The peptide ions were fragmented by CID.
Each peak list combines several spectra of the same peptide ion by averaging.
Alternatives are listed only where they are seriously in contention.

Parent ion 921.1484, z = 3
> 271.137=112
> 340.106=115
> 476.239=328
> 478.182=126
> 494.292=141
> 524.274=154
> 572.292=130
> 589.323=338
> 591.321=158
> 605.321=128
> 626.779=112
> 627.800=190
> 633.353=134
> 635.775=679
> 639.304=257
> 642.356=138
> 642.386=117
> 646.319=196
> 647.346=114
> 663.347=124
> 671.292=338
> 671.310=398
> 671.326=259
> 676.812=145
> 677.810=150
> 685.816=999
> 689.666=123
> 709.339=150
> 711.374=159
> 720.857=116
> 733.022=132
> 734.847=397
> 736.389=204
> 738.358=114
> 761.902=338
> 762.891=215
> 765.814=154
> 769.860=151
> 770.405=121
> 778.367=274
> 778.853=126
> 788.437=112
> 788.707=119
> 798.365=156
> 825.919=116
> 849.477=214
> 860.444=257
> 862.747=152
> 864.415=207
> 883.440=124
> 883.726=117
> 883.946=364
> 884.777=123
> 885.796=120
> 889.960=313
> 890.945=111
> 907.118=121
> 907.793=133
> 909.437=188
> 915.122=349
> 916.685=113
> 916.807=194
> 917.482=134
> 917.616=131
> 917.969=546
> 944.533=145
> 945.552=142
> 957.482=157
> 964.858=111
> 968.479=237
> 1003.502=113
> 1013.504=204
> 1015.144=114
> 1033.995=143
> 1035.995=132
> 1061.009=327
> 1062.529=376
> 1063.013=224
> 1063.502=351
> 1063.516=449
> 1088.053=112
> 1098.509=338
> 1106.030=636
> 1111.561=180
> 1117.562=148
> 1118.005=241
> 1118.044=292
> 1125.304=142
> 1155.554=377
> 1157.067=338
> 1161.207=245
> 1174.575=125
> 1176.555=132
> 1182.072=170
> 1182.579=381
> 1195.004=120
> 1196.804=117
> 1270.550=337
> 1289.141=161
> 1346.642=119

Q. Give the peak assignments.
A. 476.239: y4, 589.323: y5 +I, 736.389: y6 +F, 849.477: y7 +L, 1111.561: y9 +DF, 909.437: y15²⁺, 1061.009: y17²⁺ +FR, 1117.562: y18²⁺ +L, 1182.072: y19²⁺ +E, 1289.141: y21²⁺ +TI, 788.437: b7, 944.533: b8 +R, 711.374: b12²⁺, 761.902: b13²⁺ +T, 825.919: b14²⁺ +Q, 883.440: b15²⁺ +D, 1013.504: b17²⁺ +FL, 572.292: y5-NH3, 915.122: p-H2O³⁺, 945.552: b8 isotope, 1182.579: y19²⁺ isotope

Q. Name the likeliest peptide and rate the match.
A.
1. IATIELFRPHNETQDFLFIATER (confidence 99%)

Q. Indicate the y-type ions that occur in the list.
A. y4, y5, y6, y7, y9, y15, y17, y18, y19 and y21.

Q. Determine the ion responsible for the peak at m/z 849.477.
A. Peak m/z 849.477 -> y7: the last 7 residues (LFIATER), charge 1+.

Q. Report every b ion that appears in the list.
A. b7, b8, b12, b13, b14, b15 and b17.